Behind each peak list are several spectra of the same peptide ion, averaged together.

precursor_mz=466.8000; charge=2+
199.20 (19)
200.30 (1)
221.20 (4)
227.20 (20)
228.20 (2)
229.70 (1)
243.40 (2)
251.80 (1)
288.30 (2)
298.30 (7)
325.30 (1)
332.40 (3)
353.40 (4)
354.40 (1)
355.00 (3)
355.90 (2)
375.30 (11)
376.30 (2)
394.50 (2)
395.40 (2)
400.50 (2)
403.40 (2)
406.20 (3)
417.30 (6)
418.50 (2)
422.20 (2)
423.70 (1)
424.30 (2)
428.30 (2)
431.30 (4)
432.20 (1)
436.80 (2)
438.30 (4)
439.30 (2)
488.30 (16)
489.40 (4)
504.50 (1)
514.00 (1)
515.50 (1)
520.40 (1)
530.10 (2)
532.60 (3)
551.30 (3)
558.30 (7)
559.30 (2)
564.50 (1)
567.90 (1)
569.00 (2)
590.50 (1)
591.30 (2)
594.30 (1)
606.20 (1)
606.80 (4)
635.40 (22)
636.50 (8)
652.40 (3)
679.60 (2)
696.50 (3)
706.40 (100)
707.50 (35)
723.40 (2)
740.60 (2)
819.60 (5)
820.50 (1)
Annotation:
- a_2, 199.20
- b_2, 227.20
- b_3, 298.30
- y_3, 375.30
- y_3 iso1, 376.30
- a_4, 417.30
- y_4, 488.30
- y_4 iso1, 489.40
- b_5, 558.30
- b_5 iso1, 559.30
- y_5, 635.40
- y_5 iso1, 636.50
- y_6, 706.40
- y_6 iso1, 707.50
- y_7, 819.60
- y_7 iso1, 820.50
Top candidate: ILAFLSLR 0.99
Formula: C45H77N11O10
Calculated mass: 931.5855 Da
Cleavages seen: 5 of 7
Protein match: UPF0056 inner membrane protein YhgN (yhgN, P67143)
Position in protein: 61-68
Species: Escherichia coli

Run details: Origin (species): Escherichia coli. These are CID spectra. Fragment masses are of low resolution, good to about 0.5 m/z.